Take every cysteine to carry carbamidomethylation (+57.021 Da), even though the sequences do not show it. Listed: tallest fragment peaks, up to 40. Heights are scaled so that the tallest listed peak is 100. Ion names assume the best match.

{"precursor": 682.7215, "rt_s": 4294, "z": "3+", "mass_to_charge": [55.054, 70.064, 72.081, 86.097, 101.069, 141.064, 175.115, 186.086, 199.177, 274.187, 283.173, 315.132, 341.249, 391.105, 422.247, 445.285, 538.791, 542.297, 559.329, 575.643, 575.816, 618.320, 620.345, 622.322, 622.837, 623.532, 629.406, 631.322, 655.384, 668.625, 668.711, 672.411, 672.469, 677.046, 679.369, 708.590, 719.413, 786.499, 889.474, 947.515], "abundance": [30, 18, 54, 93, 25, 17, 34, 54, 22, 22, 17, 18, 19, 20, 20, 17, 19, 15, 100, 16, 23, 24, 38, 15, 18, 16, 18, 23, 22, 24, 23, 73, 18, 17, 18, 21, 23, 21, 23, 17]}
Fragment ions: [(559.329, "y4"), (86.097, "Imm-L/I"), (672.411, "y5"), (186.086, "int(GQ)"), (72.081, "Imm-V"), (620.345, "b6"), (175.115, "y1"), (101.069, "Imm-Q"), (719.413, "b7"), (631.322, "b12++"), (655.384, "y5-NH3"), (274.187, "y2"), (538.791, "b10++"), (679.369, "b13-NH3++"), (677.046, "precursor-NH3+++"), (947.515, "b9"), (445.285, "y3"), (622.322, "b12-H2O++"), (542.297, "y4-NH3")]
Matches: {"LGVVNHVVEEGQLLNK(+43.01)VR": 0.90}
PTMs: carbamylation on K16
Chemical formula: C89H152N28O27
Precursor mass error: +2.2 ppm
Matched intensity: 61%
Bonds covered: 10 of 17
Residues whose order the peaks leave open: L1-H6, V8-E9, G11-Q12

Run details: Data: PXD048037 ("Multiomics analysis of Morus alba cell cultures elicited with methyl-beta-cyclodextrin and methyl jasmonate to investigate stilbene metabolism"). The sample is from Morus alba. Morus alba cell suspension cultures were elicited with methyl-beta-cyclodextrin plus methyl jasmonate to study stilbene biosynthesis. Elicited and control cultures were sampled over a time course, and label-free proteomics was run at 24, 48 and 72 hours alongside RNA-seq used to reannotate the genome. Conditions of this sample: material: suspension culture cells; extract: total protein, phenol extraction, tryptic digest. The enzyme used for digestion was trypsin. Instrument: 6550 iFunnel Q-TOF LC/MS, CID.